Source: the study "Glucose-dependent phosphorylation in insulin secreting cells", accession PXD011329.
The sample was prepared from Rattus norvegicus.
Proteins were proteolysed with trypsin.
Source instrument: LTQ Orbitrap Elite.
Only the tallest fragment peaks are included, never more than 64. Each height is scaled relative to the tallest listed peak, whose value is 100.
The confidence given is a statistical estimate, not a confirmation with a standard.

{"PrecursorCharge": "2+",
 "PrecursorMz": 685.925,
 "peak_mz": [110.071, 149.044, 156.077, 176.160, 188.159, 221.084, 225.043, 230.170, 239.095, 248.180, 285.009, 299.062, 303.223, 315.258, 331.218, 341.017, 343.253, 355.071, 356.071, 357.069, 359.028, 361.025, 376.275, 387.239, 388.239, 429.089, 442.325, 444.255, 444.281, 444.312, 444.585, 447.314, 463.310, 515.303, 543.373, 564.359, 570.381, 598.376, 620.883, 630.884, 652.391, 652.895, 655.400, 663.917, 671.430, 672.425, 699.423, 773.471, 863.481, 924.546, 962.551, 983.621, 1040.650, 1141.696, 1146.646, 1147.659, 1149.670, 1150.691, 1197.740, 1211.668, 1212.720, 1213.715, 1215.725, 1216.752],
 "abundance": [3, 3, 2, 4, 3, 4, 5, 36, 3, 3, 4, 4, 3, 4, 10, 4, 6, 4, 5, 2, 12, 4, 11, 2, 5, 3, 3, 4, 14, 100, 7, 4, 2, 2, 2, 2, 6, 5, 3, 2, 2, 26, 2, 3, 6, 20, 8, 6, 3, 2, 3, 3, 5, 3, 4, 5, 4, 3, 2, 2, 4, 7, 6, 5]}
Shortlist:
1. (tmt)-TGPITPQAK(tmt), probability 99%
Share of listed intensity explained: 28%
Bonds covered: 6 of 8
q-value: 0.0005
Observed mass: 1369.835 Da
Interpreted peaks: 230.17 intact tag, 303.22 a1, 331.22 b1, 376.28 y1, 387.24 y5++, 388.24 b2, 447.31 y2, 570.38 a4, 598.38 b4, 655.40 y4-NH3, 671.43 a5, 672.43 y4, 699.42 b5, 773.47 y5